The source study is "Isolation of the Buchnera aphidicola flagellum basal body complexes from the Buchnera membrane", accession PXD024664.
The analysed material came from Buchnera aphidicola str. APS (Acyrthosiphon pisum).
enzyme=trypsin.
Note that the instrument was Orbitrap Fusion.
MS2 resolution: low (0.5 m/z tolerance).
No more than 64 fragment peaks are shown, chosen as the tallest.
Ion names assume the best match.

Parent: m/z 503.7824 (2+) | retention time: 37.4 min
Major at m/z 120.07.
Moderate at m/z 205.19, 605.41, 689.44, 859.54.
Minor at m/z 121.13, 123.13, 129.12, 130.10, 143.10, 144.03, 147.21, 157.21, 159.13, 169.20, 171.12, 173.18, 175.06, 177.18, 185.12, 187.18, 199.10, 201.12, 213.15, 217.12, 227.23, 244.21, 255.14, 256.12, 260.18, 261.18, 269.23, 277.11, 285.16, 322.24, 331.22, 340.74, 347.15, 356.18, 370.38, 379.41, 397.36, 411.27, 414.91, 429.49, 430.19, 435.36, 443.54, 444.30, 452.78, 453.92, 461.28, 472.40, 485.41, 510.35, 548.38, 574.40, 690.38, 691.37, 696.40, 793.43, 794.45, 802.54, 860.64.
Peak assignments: 147.21 (y1+), 260.18 (y2+), 347.15 (y3+), 461.28 (y4+), 574.40 (y5+), 689.44 (y6+), 802.54 (y7+), 859.54 (y8+), 205.19 (b2+), 129.12 (y1-H2O+), 444.30 (y4-NH3+), 187.18 (b2-H2O+), 177.18 (a2+), 690.38 (y6+ 13C)
Sequences that fit:
#1 FGIDINSLK: very strong, 99%
Mods: none
Formula: C46H75N11O14
Calculated mass: 1005.5495 Da
Intensity explained: 32%
Backbone bonds with an ion: 8 of 8
Protein match: Uridylate kinase (pyrH, P57327)
Observed mass: 1005.550 Da
Order taken from the database: none